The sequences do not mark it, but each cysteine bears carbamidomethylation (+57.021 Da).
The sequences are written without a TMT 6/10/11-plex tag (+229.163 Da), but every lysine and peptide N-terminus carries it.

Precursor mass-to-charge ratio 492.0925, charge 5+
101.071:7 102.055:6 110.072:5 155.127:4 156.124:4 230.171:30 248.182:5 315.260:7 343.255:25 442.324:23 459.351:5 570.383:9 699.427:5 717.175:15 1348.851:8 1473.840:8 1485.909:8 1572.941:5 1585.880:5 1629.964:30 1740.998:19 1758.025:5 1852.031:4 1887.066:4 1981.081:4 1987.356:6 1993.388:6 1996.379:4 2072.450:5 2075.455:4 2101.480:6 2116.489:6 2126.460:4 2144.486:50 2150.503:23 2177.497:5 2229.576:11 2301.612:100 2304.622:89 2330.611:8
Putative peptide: LVQEQGSHSKFQKPR
Probability: 99%
Formula: C101[13C]12H185N28[15N]3O29
Explained intensity: 34%
Species: Homo sapiens
Order not shown by the fragments: S9-R15
Peak labels: 101.071 (imm. Q) | 102.055 (imm. E) | 110.072 (imm. H) | 230.171 (intact tag) | 315.260 (a1) | 343.255 (b1) | 442.324 (b2) | 570.383 (b3) | 699.427 (b4) | 1348.851 (y7) | 1485.909 (y8) | 1572.941 (y9) | 1629.964 (y10) | 1740.998 (y11-NH3) | 1758.025 (y11) | 1887.066 (y12)

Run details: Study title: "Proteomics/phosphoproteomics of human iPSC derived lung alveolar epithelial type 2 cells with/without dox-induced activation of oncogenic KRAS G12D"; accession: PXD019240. This sample is of Homo sapiens origin. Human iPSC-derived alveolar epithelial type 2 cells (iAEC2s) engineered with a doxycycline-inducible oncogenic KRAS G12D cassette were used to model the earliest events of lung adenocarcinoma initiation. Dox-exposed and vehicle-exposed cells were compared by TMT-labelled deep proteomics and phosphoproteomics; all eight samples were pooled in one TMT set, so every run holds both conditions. Sample conditions: strain: iPSC line with NKX2-1 GFP and SFTPC tdTomato reporters; material: iPSC-derived alveolar epithelial type 2 cells; genotype: doxycycline-inducible KRAS G12D in AAVS1; extract: whole proteome; tmt mix: doxycycline vs vehicle. Proteolysis: trypsin. Tandem mass spectra were obtained on Q Exactive HF-X. Multiply charged fragments may be listed at their singly charged m/z, since the data were charge-deconvoluted.